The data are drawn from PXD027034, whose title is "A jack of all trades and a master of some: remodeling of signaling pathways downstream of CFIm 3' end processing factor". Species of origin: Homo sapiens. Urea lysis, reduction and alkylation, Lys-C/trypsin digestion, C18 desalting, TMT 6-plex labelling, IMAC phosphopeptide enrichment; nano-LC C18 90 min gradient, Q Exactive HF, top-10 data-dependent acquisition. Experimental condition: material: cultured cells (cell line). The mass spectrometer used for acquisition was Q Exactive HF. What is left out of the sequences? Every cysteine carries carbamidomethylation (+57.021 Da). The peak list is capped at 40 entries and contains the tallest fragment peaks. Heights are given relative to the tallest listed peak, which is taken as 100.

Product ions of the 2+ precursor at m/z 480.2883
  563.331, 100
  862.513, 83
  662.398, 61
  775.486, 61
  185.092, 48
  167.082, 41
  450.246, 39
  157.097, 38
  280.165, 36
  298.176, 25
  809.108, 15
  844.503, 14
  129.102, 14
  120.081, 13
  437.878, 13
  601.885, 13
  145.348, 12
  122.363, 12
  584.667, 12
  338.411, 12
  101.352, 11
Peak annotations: -
What it could be: no confident match